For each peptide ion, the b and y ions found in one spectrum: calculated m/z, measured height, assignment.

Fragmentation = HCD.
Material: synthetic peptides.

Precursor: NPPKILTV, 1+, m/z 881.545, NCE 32
• 212.103(21%) <b(2)>
• 219.134(3%) <y(2)>
• 309.156(15%) <b(3)>
• 437.251(25%) <b(4)>
• 550.335(70%) <b(5)>
• 663.419(59%) <b(6)>
• 670.450(36%) <y(6)>
• 764.466(19%) <b(7)>
• 767.503(100%) <y(7)>

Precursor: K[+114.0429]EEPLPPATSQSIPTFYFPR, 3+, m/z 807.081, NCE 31
• 175.119(2%) <y(1)>
• 272.172(5%) <y(2)>
• 372.188(5%) <b(2)>
• 404.714(3%) <b(6)²⁺>
• 419.240(4%) <y(3)>
• 453.240(2%) <b(7)²⁺>
• 464.240(12%) <y(7)²⁺>
• 488.759(1%) <b(8)²⁺>
• 501.230(6%) <b(3)>
• 520.782(1%) <y(8)²⁺>
• 539.282(3%) <b(9)²⁺>
• 582.303(8%) <y(4)>
• 582.798(1%) <b(10)²⁺>
• 598.283(1%) <b(4)>
• 628.327(1%) <y(10)²⁺>
• 646.828(1%) <b(11)²⁺>
• 690.344(7%) <b(12)²⁺>
• 711.367(31%) <b(5)>
• 729.372(7%) <y(5)>
• 746.886(3%) <b(13)²⁺>
• 806.412(1%) <y(14)²⁺>
• 808.420(5%) <b(6)>
• 830.420(6%) <y(6)>
• 845.936(2%) <b(15)²⁺>
• 854.938(12%) <y(15)²⁺>
• 927.472(100%) <y(7)>
• 976.510(7%) <b(8)>
• 1040.556(6%) <y(8)>
• 1077.557(5%) <b(9)>
• 1127.588(13%) <y(9)>
• 1164.589(2%) <b(10)>
• 1255.647(3%) <y(10)>
• 1342.679(2%) <y(11)>
• 1443.727(1%) <y(12)>
• 1492.764(2%) <b(13)>

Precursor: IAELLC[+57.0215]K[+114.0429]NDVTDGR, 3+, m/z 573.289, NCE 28
• 185.128(65%) <b(2)>
• 232.140(38%) <y(2)>
• 314.171(58%) <b(3)>
• 347.167(24%) <y(3)>
• 427.255(32%) <b(4)>
• 448.215(100%) <y(4)>
• 509.749(15%) <y(8)²⁺>
• 547.283(39%) <y(5)>
• 589.765(62%) <y(9)²⁺>
• 646.307(68%) <y(10)²⁺>
• 662.310(46%) <y(6)>
• 702.849(35%) <y(11)²⁺>
• 767.370(64%) <y(12)²⁺>
• 776.353(55%) <y(7)>
• 802.888(80%) <y(13)²⁺>
• 1018.491(24%) <y(8)>
• 1056.551(19%) <b(8)>
• 1178.522(35%) <y(9)>

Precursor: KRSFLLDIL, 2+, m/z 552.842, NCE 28
• 132.102(7%) <y(1)>
• 245.186(15%) <y(2)>
• 316.698(1%) <b(5)²⁺>
• 360.213(2%) <y(3)>
• 373.240(6%) <b(6)²⁺>
• 430.753(100%) <b(7)²⁺>
• 473.297(31%) <y(4)>
• 487.295(50%) <b(8)²⁺>
• 519.304(2%) <b(4)>
• 632.388(7%) <b(5)>
• 745.472(16%) <b(6)>
• 860.499(60%) <b(7)>
• 973.583(10%) <b(8)>

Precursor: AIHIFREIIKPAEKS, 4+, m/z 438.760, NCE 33
• 106.050(36%) <y(1)>
• 185.128(26%) <b(2)>
• 234.145(54%) <y(2)>
• 266.142(100%) <y(5)²⁺>
• 322.187(52%) <b(3)>
• 330.190(5%) <y(6)²⁺>
• 363.187(21%) <y(3)>
• 369.724(6%) <b(6)²⁺>
• 434.245(61%) <b(7)²⁺>
• 435.271(6%) <b(4)>
• 439.922(6%) <y(11)³⁺>
• 443.274(2%) <y(8)²⁺>
• 477.617(15%) <y(12)³⁺>
• 490.787(23%) <b(8)²⁺>
• 523.303(57%) <y(13)³⁺>
• 531.277(83%) <y(5)>
• 547.329(9%) <b(9)²⁺>
• 560.998(2%) <y(14)³⁺>
• 659.372(46%) <y(6)>
• 715.922(16%) <y(12)²⁺>
• 772.456(19%) <y(7)>
• 867.484(13%) <b(7)>
• 980.568(14%) <b(8)>
• 1093.652(5%) <b(9)>

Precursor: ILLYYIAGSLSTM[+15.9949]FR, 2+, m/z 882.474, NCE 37
• 175.119(15%) <y(1)>
• 227.175(100%) <b(2)>
• 322.187(6%) <y(2)>
• 340.259(32%) <b(3)>
• 503.323(9%) <b(4)>
• 570.270(4%) <y(4)>
• 657.302(9%) <y(5)>
• 666.386(2%) <b(5)>
• 770.387(5%) <y(6)>
• 857.419(5%) <y(7)>
• 914.440(27%) <y(8)>
• 985.477(31%) <y(9)>
• 1098.561(15%) <y(10)>
• 1261.625(11%) <y(11)>
• 1424.688(3%) <y(12)>

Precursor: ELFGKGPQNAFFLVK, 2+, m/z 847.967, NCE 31
• 147.113(35%) <y(1)>
• 243.134(55%) <b(2)>
• 246.181(39%) <y(2)>
• 359.265(23%) <y(3)>
• 390.202(16%) <b(3)>
• 447.224(6%) <b(4)>
• 506.334(23%) <y(4)>
• 521.769(19%) <b(10)²⁺>
• 575.319(13%) <b(5)>
• 595.304(19%) <b(11)²⁺>
• 624.859(23%) <y(11)²⁺>
• 632.340(19%) <b(6)>
• 653.369(42%) <y(12)²⁺>
• 668.838(13%) <b(12)²⁺>
• 724.439(6%) <y(6)>
• 725.380(3%) <b(13)²⁺>
• 726.904(48%) <y(13)²⁺>
• 783.446(10%) <y(14)²⁺>
• 838.482(10%) <y(7)>
• 1042.532(13%) <b(10)>
• 1063.594(32%) <y(9)>
• 1120.615(100%) <y(10)>
• 1189.600(13%) <b(11)>
• 1248.710(6%) <y(11)>
• 1305.731(16%) <y(12)>
• 1336.668(10%) <b(12)>
• 1452.800(6%) <y(13)>
• 1548.821(6%) <b(14)>

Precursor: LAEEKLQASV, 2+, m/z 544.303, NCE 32
• 118.086(41%) <y(1)>
• 185.128(100%) <b(2)>
• 205.118(93%) <y(2)>
• 276.155(10%) <y(3)>
• 314.171(11%) <b(3)>
• 404.214(11%) <y(4)>
• 443.214(12%) <b(4)>
• 517.298(7%) <y(5)>
• 571.309(26%) <b(5)>
• 645.393(25%) <y(6)>
• 684.393(16%) <b(6)>
• 774.436(38%) <y(7)>
• 812.451(21%) <b(7)>
• 883.488(25%) <b(8)>
• 903.478(87%) <y(8)>
• 970.520(8%) <b(9)>
• 974.515(54%) <y(9)>

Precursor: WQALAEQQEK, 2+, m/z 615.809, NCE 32
• 147.113(5%) <y(1)>
• 276.155(4%) <y(2)>
• 315.145(48%) <b(2)>
• 386.182(27%) <b(3)>
• 404.214(11%) <y(3)>
• 423.222(1%) <y(7)²⁺>
• 499.266(2%) <b(4)>
• 532.273(15%) <y(4)>
• 570.303(2%) <b(5)>
• 661.315(18%) <y(5)>
• 699.346(2%) <b(6)>
• 732.352(39%) <y(6)>
• 827.405(1%) <b(7)>
• 845.436(32%) <y(7)>
• 916.473(100%) <y(8)>
• 1044.532(9%) <y(9)>